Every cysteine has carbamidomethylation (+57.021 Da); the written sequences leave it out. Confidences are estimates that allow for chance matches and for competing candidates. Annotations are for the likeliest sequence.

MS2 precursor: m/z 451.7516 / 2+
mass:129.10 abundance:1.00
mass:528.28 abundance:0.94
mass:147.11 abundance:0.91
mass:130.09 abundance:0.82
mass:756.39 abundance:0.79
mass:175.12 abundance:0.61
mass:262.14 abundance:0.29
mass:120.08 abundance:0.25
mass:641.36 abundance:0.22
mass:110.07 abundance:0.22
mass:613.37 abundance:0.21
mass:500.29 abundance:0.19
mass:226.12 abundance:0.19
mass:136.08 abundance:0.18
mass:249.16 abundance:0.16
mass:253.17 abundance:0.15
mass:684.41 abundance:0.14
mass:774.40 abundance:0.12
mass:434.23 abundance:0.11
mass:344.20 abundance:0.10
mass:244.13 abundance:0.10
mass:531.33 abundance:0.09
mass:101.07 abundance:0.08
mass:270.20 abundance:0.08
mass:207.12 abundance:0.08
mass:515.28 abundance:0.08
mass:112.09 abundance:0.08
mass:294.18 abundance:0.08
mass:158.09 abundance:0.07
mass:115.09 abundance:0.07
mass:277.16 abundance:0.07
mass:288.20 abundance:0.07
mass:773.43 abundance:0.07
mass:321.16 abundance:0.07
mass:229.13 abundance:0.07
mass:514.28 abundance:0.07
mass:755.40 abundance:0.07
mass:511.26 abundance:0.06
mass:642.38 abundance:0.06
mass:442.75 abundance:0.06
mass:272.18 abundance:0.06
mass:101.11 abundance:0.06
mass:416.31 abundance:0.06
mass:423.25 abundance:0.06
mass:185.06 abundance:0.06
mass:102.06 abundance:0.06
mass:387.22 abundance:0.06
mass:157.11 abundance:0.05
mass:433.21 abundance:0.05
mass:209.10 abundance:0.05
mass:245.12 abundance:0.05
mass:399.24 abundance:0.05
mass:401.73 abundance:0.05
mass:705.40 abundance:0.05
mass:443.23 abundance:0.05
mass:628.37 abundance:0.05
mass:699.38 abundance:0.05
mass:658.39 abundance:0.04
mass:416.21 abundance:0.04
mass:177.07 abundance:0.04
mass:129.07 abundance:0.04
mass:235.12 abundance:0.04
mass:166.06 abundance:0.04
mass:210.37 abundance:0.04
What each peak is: [(101.11, "imm(K)"), (102.06, "imm(E)"), (112.09, "imm(R-NH3)"), (129.10, "y1-H2O"), (130.09, "y1-NH3"), (147.11, "y1"), (244.13, "y2-H2O"), (253.17, "b2-NH3"), (262.14, "y2"), (270.20, "b2"), (399.24, "b3"), (442.75, "precursor-H2O²⁺"), (443.23, "precursor-NH3²⁺"), (528.28, "b4"), (613.37, "a5"), (641.36, "b5"), (756.39, "b6")]
Leading candidate: IREEIDK
Confidence in the match: more likely than not

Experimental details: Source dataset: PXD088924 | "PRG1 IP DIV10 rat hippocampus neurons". This one is from Rattus norvegicus. Conditions of this sample: material: primary hippocampal neurons, immunoprecipitate; time: 10 days in vitro. The protease used was trypsin. Acquisition instrument: Q Exactive HF-X. Where isotope peaks gave a fragment's charge, it was converted to its singly charged m/z.